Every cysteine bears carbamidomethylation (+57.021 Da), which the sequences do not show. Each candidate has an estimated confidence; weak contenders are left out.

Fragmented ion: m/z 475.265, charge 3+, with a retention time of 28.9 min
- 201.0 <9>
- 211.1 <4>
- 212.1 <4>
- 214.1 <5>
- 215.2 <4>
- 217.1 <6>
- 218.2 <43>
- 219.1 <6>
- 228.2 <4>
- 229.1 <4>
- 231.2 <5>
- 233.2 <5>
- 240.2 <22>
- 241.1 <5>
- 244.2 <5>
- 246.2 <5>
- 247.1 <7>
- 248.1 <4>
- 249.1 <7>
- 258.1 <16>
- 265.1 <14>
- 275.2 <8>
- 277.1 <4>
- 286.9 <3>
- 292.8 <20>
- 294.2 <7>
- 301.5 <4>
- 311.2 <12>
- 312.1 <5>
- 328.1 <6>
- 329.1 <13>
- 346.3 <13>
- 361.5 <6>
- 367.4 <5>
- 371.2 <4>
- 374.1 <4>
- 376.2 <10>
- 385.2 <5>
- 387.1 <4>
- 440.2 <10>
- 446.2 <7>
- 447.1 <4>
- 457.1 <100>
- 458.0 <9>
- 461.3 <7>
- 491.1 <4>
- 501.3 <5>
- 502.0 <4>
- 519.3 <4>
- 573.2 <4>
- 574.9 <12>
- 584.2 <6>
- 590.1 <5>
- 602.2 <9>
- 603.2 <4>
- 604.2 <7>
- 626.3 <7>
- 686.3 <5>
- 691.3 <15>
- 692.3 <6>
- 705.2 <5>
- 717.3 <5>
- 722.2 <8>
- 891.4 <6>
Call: QIYQSITESVKK
Assignment confidence: 0.99
Mods: none; Molecular formula: C63H106N16O21; Calculated monoisotopic mass: 1422.7718 Da; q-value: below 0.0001; Protein match: Uncharacterized protein YeaA (yeaA, O34803); Protein's organism: Bacillus subtilis; Observed mass: 1422.773 Da; Stretches of unproven order: Q1-Q4, S5-I6, T7-E8
Assigned peaks:
275.2	y2
374.1	y3
461.3	y4
691.3	y6
346.3	y6^2
891.4	y8
258.1	y2-NH3
602.2	b5-H2O
214.1	a2
692.3	y6 iso1

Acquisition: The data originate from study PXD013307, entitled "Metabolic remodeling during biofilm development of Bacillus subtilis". The specimen is from Bacillus subtilis subsp. subtilis NCIB 3610 = ATCC 6051 = DSM 10. Cell pellets lysed in 6 M guanidine HCl with heating, methanol precipitation, reduction/alkylation (TCEP/CAA) in urea, overnight trypsin digestion, Strata-X desalting; peptides analysed by nanoLC-MS/MS on Orbitrap instruments. Sample conditions: strain: NCIB 3610; material: pellicle biofilm cells; time: 28 h. Digestion was done with trypsin. The method of fragmentation was HCD. Fragment masses are of low resolution, good to about 0.5 m/z.